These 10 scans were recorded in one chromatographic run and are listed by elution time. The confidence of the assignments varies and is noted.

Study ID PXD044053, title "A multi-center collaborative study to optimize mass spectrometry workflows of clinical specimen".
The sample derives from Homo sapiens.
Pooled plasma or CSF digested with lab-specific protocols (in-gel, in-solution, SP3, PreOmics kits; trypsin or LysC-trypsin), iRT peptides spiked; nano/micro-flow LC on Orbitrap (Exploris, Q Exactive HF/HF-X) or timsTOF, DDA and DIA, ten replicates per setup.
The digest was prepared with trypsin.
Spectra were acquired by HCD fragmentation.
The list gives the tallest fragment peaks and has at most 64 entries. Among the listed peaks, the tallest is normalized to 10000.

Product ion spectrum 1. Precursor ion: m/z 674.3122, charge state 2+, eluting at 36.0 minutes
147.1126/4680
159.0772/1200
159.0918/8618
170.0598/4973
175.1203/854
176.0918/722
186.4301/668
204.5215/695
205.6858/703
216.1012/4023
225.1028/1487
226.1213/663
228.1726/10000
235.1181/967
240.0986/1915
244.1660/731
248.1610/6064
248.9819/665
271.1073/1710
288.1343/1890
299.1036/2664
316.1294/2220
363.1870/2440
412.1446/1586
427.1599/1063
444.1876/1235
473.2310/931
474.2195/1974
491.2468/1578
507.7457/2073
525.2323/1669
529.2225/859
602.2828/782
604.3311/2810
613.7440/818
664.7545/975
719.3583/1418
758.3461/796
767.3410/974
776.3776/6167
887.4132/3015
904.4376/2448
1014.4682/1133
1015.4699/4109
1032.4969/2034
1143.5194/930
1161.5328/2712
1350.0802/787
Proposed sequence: WQ[Deamidated]QQGDLQDTK
Reliability: 0.99
Lower-ranked matches: nothing close
Chemical formula: C57H86N16O22 | Taxon: Homo sapiens | Observed mass: 1346.610 Da
Fragment assignments: 147.1126 = y(1)+ | 159.0918 = W immonium | 248.1610 = y(2)+ | 288.1343 = a(2)+ | 299.1036 = b(2)-NH3+ | 316.1294 = b(2)+ | 363.1870 = y(3)+ | 427.1599 = b(3)-NH3+ | 444.1876 = b(3)+ | 473.2310 = y(4)-H2O+ | 474.2195 = y(4)-NH3+ | 491.2468 = y(4)+ | 507.7457 = y(9)-H2O++ | 604.3311 = y(5)+ | 719.3583 = y(6)+ | 776.3776 = y(7)+ | 887.4132 = y(8)-NH3+ | 904.4376 = y(8)+ | 1015.4699 = y(9)-NH3+ | 1032.4969 = y(9)+ | 1143.5194 = y(10)-H2O+ | 1161.5328 = y(10)+

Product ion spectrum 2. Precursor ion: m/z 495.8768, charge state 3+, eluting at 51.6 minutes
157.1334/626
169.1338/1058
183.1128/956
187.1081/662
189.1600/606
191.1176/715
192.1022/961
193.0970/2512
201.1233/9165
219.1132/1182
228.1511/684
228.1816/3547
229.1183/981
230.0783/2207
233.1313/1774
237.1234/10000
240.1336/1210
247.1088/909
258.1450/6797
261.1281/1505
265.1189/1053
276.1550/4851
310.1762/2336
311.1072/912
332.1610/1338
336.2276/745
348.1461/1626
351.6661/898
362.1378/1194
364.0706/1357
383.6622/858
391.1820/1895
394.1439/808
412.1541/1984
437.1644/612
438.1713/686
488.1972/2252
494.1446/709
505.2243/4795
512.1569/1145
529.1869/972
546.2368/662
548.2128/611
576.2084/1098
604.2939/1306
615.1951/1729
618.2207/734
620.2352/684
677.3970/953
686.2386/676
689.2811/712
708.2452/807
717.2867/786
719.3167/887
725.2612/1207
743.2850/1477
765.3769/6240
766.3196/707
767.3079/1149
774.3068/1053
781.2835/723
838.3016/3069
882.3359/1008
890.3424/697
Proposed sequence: TYM[Oxidation]LAFDVNDEK plus an aluminium ion in place of three protons (+23.958 Da), site not determined
Reliability: 0.90
Lower-ranked matches: nothing close
Taxon: Homo sapiens | Observed mass: 1484.609 Da
Fragment assignments: 237.1234 = a(2)+ | 247.1088 = b(2)-H2O+ | 258.1450 = y(2)-H2O+ | 265.1189 = b(2)+ | 276.1550 = y(2)+ | 391.1820 = y(3)+ | 394.1439 = b(3)-H2O+ | 412.1541 = b(3)+ | 437.1644 = y(7)-NH3++ | 488.1972 = y(4)-NH3+ | 505.2243 = y(4)+ | 604.2939 = y(5)+ | 725.2612 = y(6)-H2O+ | 743.2850 = y(6)+ | 882.3359 = b(7)+ | 890.3424 = y(7)+

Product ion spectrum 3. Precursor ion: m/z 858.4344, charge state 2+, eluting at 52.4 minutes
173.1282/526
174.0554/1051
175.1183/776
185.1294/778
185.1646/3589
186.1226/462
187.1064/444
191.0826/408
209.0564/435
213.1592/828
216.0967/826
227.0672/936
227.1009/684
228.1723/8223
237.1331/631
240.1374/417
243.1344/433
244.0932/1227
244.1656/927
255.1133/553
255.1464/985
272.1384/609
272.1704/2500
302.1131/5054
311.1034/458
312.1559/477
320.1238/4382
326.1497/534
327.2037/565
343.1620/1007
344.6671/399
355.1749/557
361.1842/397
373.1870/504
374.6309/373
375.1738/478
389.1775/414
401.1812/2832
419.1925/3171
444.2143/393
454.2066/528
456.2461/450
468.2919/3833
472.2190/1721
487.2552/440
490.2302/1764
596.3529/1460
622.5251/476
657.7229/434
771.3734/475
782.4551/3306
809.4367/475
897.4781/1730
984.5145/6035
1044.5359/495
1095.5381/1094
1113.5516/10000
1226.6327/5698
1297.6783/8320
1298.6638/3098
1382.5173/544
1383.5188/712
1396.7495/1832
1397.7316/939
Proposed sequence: EW[Trp->Kynurenin]VAIESDSVQPVPR
Reliability: 0.90
Lower-ranked matches: nothing close
Chemical formula: C75H118N20O26 | Taxon: Homo sapiens | Observed mass: 1714.854 Da
Fragment assignments: 175.1183 = y(1)+ | 185.1294 = internal-AI | 187.1064 = internal-SV | 243.1344 = internal-IE | 255.1464 = y(2)-NH3+ | 272.1704 = y(2)+ | 302.1131 = b(2)-H2O+ | 320.1238 = b(2)+ | 361.1842 = internal-W[Trp->Kynurenin]VA | 401.1812 = b(3)-H2O+ | 419.1925 = b(3)+ | 468.2919 = y(4)+ | 472.2190 = b(4)-H2O+ | 490.2302 = b(4)+ | 596.3529 = y(5)+ | 782.4551 = y(7)+ | 897.4781 = y(8)+ | 984.5145 = y(9)+ | 1095.5381 = y(10)-H2O+ | 1113.5516 = y(10)+ | 1226.6327 = y(11)+ | 1297.6783 = y(12)+ | 1396.7495 = y(13)+

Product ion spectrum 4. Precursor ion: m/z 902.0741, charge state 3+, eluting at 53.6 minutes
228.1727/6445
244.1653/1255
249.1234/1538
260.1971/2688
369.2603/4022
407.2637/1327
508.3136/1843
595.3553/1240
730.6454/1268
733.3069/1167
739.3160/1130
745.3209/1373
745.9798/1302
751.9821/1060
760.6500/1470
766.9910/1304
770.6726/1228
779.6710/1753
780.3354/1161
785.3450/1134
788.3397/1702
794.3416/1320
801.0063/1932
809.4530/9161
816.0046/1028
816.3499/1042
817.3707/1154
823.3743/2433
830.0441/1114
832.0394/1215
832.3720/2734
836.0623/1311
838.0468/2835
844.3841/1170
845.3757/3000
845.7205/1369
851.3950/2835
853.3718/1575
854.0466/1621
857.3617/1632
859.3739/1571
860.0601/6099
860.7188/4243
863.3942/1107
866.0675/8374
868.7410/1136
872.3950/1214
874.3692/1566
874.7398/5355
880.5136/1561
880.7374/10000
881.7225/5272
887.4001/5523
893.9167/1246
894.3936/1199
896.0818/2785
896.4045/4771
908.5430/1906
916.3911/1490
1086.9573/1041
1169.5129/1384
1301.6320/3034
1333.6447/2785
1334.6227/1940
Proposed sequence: LVRPEVDVM[Oxidation]C[Carbamidomethyl]TAFHDNEETFLK, carrying a calcium ion in place of two protons (+37.947 Da) at an undetermined site
Reliability: 0.40
Lower-ranked matches: nothing close
Observed mass: 2703.200 Da
Fragment assignments: 260.1971 = y(2)+ | 369.2603 = b(3)+ | 407.2637 = y(3)+ | 508.3136 = y(4)+ | 595.3553 = b(5)+ | 745.3209 = y(12)++ | 809.4530 = b(7)+ | 880.7374 = precursor-CH4SO+++ | 893.9167 = b(15)++ | 896.4045 = precursor-NH3+++

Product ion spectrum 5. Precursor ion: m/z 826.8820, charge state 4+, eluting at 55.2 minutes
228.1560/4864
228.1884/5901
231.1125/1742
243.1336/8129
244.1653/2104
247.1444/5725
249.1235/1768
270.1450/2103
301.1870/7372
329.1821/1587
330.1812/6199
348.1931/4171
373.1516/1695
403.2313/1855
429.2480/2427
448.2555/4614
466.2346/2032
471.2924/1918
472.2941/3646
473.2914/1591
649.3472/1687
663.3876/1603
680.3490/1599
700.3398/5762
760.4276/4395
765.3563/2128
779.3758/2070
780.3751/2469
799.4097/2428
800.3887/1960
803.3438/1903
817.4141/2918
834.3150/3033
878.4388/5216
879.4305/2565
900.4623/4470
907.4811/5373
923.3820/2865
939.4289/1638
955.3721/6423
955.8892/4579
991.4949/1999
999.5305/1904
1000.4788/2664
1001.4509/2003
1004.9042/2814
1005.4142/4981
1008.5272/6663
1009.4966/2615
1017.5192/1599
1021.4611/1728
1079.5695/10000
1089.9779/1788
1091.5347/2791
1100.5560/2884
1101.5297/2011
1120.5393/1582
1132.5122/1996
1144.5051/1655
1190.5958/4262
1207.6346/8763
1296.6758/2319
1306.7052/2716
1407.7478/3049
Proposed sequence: LESEETM[Oxidation]VLEAHDAQGDVPVTVTVHDFPGK with a potassium ion in place of a proton (+37.956 Da) (unlocalised)
Reliability: 0.40
Lower-ranked matches: nothing close
Observed mass: 3303.499 Da
Fragment assignments: 243.1336 = b(2)+ | 301.1870 = y(3)+ | 448.2555 = y(4)+ | 700.3398 = y(6)+ | 799.4097 = y(7)+ | 900.4623 = y(8)+ | 955.3721 = b(17)++ | 999.5305 = y(9)+ | 1004.9042 = b(18)++ | 1005.4142 = b(18)++ isotope | 1021.4611 = y(28)+++ | 1100.5560 = y(10)+ | 1101.5297 = y(21)-NH3++ | 1144.5051 = b(21)-H2O++ | 1296.6758 = y(12)+

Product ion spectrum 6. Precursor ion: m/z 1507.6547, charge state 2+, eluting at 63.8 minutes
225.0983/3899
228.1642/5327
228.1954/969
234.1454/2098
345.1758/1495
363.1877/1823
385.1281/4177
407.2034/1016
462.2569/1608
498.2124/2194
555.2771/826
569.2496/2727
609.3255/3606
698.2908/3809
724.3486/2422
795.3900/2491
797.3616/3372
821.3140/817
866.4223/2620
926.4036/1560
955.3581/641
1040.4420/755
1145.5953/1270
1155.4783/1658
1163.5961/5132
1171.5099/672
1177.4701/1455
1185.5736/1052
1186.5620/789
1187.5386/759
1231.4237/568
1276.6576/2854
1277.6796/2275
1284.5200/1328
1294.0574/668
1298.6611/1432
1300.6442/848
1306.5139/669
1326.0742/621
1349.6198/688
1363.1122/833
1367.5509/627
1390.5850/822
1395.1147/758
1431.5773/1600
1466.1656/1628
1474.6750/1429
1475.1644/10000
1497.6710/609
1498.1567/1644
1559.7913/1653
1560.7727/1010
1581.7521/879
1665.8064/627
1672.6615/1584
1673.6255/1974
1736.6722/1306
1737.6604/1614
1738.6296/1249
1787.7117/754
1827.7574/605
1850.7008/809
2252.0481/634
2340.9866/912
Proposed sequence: SHC[Carbamidomethyl]IAEVENDEM[Oxidation]PADLPSLAADFVESK with an aluminium ion in place of three protons (+23.958 Da) (unlocalised)
Reliability: 0.80
Lower-ranked matches: SHC[Carbamidomethyl]IAEVENDEMP[Oxidation]ADLPSLAADFVESK with an aluminium ion in place of three protons (+23.958 Da); the site is not settled [0.10]
Taxon: Homo sapiens | Observed mass: 3013.295 Da
Fragment assignments, taking the likeliest candidate: 225.0983 = b(2)+ | 234.1454 = y(2)+ | 345.1758 = y(3)-H2O+ | 363.1877 = y(3)+ | 385.1281 = b(3)+ | 462.2569 = y(4)+ | 498.2124 = b(4)+ | 555.2771 = internal-PSLAAD | 569.2496 = b(5)+ | 609.3255 = y(5)+ | 698.2908 = b(6)+ | 724.3486 = y(6)+ | 795.3900 = y(7)+ | 797.3616 = b(7)+ | 866.4223 = y(8)+ | 926.4036 = b(8)+ | 1040.4420 = b(9)+ | 1145.5953 = y(11)-H2O+ | 1155.4783 = b(10)+ | 1163.5961 = y(11)+ | 1284.5200 = b(11)+ | 1367.5509 = b(12)-CH4SO+ | 1738.6296 = b(15)+ | 1787.7117 = b(16)-CH4SO+

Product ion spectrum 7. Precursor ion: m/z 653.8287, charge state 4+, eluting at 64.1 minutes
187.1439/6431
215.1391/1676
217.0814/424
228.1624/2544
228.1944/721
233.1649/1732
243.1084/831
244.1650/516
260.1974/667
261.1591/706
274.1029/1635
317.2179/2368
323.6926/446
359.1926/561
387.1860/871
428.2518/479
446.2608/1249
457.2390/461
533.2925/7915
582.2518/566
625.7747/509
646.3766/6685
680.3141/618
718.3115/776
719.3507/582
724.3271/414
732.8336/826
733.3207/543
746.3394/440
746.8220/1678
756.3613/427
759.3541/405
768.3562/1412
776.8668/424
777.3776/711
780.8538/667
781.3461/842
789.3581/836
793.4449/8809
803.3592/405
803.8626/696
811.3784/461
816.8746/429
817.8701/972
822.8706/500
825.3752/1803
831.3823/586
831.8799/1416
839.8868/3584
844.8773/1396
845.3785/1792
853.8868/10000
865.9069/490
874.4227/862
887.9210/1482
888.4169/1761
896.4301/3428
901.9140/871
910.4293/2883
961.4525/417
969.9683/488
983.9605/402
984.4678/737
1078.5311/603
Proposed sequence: TLNQPDSQLQLTTGNGLFLSEGLK + a calcium ion in place of two protons (+37.947 Da) (site open)
Reliability: 0.40
Lower-ranked matches: nothing close
Observed mass: 2611.286 Da
Fragment assignments: 187.1439 = a(2)+ | 215.1391 = b(2)+ | 260.1974 = y(2)+ | 274.1029 = internal-SEG | 317.2179 = y(3)+ | 323.6926 = y(6)++ | 387.1860 = internal-LSEG | 428.2518 = y(4)-H2O+ | 446.2608 = y(4)+ | 457.2390 = b(4)+ | 533.2925 = y(5)+ | 646.3766 = y(6)+ | 793.4449 = y(7)+ | 1078.5311 = y(20)++

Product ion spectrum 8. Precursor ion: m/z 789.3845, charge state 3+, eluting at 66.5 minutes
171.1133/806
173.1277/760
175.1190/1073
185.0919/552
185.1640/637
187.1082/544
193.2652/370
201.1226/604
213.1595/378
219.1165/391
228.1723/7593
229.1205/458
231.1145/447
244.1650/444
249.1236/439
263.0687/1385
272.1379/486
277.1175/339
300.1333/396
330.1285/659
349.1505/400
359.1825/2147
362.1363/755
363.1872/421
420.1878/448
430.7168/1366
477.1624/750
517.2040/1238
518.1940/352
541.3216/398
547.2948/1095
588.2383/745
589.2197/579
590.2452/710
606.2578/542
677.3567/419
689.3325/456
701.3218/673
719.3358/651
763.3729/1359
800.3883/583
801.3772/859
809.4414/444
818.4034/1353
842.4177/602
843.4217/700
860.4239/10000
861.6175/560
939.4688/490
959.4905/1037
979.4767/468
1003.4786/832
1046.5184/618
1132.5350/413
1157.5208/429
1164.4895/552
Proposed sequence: EGANYALVIDVDM[Oxidation]VPSEGLW[Oxidation]R
Reliability: 0.40
Lower-ranked matches: nothing close
Observed mass: 2365.132 Da
Fragment assignments: 171.1133 = internal-GL | 175.1190 = y(1)+ | 185.0919 = internal-PS | 185.1640 = internal-LV-CO | 201.1226 = internal-ID-CO | 213.1595 = internal-LV | 229.1205 = internal-ID | 263.0687 = internal-DM[Oxidation] | 330.1285 = internal-DVD | 349.1505 = internal-ANY | 359.1825 = y(2)-H2O+ | 362.1363 = internal-VDM[Oxidation] | 420.1878 = internal-ANYA | 430.7168 = y(7)++ | 477.1624 = internal-DVDM[Oxidation] | 517.2040 = b(5)-H2O+ | 547.2948 = y(4)+ | 588.2383 = b(6)-H2O+ | 589.2197 = b(6)-NH3+ | 606.2578 = b(6)+ | 701.3218 = b(7)-H2O+ | 719.3358 = b(7)+ | 763.3729 = y(6)+ | 800.3883 = b(8)-H2O+ | 801.3772 = b(8)-NH3+ | 818.4034 = b(8)+ | 842.4177 = y(7)-H2O+ | 860.4239 = y(7)+ | 959.4905 = y(8)+ | 1046.5184 = b(10)+

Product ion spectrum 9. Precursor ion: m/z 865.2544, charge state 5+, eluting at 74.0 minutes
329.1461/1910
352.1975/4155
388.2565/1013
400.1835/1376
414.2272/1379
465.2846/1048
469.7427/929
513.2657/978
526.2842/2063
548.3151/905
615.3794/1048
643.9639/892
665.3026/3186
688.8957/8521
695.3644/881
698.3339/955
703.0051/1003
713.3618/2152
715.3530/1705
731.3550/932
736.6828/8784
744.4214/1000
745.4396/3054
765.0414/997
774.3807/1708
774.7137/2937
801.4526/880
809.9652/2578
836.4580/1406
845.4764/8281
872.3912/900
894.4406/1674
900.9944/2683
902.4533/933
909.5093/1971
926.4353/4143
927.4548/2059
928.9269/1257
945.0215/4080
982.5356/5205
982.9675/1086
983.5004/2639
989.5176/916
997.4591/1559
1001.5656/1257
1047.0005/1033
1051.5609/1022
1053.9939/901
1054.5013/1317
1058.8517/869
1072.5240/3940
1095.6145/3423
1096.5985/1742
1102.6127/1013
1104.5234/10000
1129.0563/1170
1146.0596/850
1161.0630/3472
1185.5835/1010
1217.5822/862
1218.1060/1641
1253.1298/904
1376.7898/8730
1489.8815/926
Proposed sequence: TIHLTM[Oxidation]PQLVLQGSYDLQDLLAQAELPAILHTELNLQK plus a calcium ion in place of two protons (+37.947 Da), site not determined
Reliability: 0.90
Lower-ranked matches: nothing close
Taxon: Homo sapiens | Observed mass: 4321.236 Da
Fragment assignments: 329.1461 = internal-QAE | 352.1975 = b(3)+ | 388.2565 = y(3)+ | 400.1835 = internal-AQAE | 414.2272 = y(7)-H2O++ | 465.2846 = b(4)+ | 469.7427 = b(8)++ | 526.2842 = b(9)++ | 548.3151 = y(9)++ | 615.3794 = y(5)+ | 688.8957 = y(12)++ | 695.3644 = b(6)-H2O+ | 713.3618 = b(6)+ | 744.4214 = y(6)+ | 745.4396 = y(13)++ | 801.4526 = y(14)-NH3++ | 809.9652 = y(14)++ | 845.4764 = y(7)+ | 900.9944 = y(16)-NH3++ | 909.5093 = y(16)++ | 926.4353 = b(16)++ | 945.0215 = y(17)++ | 982.5356 = y(8)+ | 982.9675 = b(17)++ | 1001.5656 = y(18)++ | 1047.0005 = b(18)++ | 1051.5609 = b(9)+ | 1095.6145 = y(9)+ | 1104.5234 = b(19)++ | 1161.0630 = b(20)++ | 1217.5822 = b(21)++ | 1253.1298 = b(22)++ | 1376.7898 = y(12)+ | 1489.8815 = y(13)+

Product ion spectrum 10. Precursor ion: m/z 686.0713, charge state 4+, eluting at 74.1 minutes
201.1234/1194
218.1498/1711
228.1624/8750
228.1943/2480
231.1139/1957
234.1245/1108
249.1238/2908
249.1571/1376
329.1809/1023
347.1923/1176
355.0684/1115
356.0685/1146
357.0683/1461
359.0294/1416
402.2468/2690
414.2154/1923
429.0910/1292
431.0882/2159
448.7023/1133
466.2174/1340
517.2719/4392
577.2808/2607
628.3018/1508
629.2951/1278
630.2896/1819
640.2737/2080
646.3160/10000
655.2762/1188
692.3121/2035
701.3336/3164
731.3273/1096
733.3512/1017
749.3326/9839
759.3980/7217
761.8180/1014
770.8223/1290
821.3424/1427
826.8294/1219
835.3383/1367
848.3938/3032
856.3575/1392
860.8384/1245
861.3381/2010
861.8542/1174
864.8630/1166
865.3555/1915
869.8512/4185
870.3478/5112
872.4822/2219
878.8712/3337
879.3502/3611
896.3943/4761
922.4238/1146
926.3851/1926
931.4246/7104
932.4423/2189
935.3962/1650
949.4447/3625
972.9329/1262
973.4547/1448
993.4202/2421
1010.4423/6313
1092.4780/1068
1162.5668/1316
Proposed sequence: EFYLFPTVFDENESLLLEDNIR and a calcium ion in place of two protons (+37.947 Da), position not fixed by the fragments
Reliability: 0.40
Lower-ranked matches: nothing close
Observed mass: 2740.256 Da
Fragment assignments: 249.1238 = a(2)+ | 402.2468 = y(3)+ | 517.2719 = y(4)+ | 628.3018 = y(5)-H2O+ | 629.2951 = y(5)-NH3+ | 646.3160 = y(5)+ | 759.3980 = y(6)+ | 872.4822 = y(7)+ | 922.4238 = y(15)++ | 972.9329 = y(16)++